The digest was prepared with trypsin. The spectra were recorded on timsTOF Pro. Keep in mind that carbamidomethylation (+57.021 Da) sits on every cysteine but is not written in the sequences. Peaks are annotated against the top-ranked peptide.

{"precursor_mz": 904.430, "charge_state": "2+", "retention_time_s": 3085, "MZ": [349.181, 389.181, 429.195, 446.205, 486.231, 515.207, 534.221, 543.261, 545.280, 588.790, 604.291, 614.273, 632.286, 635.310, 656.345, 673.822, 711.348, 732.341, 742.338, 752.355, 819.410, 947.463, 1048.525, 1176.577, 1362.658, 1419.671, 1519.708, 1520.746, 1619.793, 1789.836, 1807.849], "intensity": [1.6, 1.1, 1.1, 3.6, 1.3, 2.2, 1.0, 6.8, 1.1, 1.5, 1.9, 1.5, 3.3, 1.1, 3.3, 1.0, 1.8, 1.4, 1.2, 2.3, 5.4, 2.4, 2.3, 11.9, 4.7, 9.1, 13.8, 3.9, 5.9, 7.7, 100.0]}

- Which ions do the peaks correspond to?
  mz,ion
349.181,y3
389.181,b4
446.205,b5
543.261,y5
588.790,y11²⁺
604.291,a6
614.273,b6-H2O
632.286,b6
656.345,y6
742.338,b8-H2O
752.355,y14-NH3²⁺
819.410,y7
947.463,y8
1048.525,y9
1176.577,y11
1362.658,y12
1419.671,y13
1619.793,y15
1807.849,parent

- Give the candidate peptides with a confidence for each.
  GMVTGWGATQYLGHSSR, 0.99

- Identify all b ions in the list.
  b4, b5 and b6.